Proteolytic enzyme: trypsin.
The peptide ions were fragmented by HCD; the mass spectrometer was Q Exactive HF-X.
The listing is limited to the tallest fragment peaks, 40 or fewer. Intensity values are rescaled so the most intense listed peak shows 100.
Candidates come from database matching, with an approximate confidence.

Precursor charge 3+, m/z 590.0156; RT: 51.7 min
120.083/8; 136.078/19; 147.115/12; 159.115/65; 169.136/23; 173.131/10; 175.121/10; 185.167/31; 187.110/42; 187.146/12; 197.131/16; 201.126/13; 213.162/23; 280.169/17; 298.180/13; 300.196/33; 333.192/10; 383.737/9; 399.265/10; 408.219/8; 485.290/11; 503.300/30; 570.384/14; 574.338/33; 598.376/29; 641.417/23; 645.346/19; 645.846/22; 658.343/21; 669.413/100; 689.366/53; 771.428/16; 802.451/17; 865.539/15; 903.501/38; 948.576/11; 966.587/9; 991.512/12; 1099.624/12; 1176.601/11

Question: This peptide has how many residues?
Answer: Number of residues: 18.

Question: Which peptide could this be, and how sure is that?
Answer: RASLGLAPVTLDAGLSAR 99%

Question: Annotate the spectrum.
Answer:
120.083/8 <?>; 136.078/19 <?>; 147.115/12 <?>; 159.115/65 <?>; 169.136/23 <internal PV-CO>; 173.131/10 <internal SL-CO>; 175.121/10 <y1>; 185.167/31 <?>; 187.110/42 <?>; 187.146/12 <?>; 197.131/16 <internal PV>; 201.126/13 <internal SL>; 213.162/23 <?>; 280.169/17 <internal PVT-H2O>; 298.180/13 <internal PVT>; 300.196/33 <?>; 333.192/10 <y3>; 383.737/9 <b8^2+>; 399.265/10 <?>; 408.219/8 <?>; 485.290/11 <b5>; 503.300/30 <y5>; 570.384/14 <a6>; 574.338/33 <y6>; 598.376/29 <b6>; 641.417/23 <a7>; 645.346/19 <?>; 645.846/22 <?>; 658.343/21 <?>; 669.413/100 <b7>; 689.366/53 <y7>; 771.428/16 <?>; 802.451/17 <y8>; 865.539/15 <b9>; 903.501/38 <y9>; 948.576/11 <b10-H2O>; 966.587/9 <b10>; 991.512/12 <?>; 1099.624/12 <y11>; 1176.601/11 <?>